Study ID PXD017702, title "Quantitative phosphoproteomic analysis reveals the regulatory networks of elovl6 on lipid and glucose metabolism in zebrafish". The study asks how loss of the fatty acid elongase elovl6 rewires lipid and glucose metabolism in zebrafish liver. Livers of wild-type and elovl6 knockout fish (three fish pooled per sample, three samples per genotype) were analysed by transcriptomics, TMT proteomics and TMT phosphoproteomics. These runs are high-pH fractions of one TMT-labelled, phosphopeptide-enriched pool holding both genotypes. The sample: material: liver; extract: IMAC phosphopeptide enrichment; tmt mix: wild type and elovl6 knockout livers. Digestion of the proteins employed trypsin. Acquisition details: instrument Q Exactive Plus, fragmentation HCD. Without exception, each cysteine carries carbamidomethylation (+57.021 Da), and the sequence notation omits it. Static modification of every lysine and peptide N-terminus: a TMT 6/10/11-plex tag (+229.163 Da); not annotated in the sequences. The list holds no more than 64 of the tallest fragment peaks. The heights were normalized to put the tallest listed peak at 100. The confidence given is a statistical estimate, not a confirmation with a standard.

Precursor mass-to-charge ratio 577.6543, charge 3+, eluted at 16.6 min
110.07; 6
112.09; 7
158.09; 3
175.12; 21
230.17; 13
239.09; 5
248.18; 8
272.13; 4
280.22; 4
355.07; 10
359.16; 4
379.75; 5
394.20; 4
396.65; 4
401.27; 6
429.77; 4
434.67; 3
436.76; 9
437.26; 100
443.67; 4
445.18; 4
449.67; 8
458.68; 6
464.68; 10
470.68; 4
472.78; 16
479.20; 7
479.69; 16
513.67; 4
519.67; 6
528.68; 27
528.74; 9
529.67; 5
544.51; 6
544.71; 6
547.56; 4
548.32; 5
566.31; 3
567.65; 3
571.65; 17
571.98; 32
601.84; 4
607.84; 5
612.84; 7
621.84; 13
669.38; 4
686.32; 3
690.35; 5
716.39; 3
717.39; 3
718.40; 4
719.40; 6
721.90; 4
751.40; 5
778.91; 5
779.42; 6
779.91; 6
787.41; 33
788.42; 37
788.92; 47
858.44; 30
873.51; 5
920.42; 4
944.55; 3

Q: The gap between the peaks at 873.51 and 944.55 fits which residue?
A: Observed difference: 71.04. Matching residue: alanine (A). Residue mass: 71.04.

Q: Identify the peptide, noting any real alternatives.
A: KGNDAPNSLSNR
Reliability: 0.99

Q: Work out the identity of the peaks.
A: R-NH3 immonium = 112.09, y1-NH3 = 158.09, y1 = 175.12, intact tag = 230.17, y2-NH3 = 272.13, y3-NH3 = 359.16, b3++ = 379.75, y7++ = 394.20, b4++ = 437.26, b5++ = 472.78, prec-H2O+++ = 571.65, prec-NH3+++ = 571.98, b8-H2O++ = 612.84, b8++ = 621.84, b9-H2O++ = 669.38, y6 = 690.35, b10++ = 721.90, y7 = 787.41, y8 = 858.44, b4 = 873.51, b5 = 944.55

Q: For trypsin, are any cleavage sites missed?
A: The enzyme failed to cut after K1, giving a count of 1.

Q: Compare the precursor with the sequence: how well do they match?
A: Compared with the calculated m/z (577.6565), the error amounts to -3.8 ppm.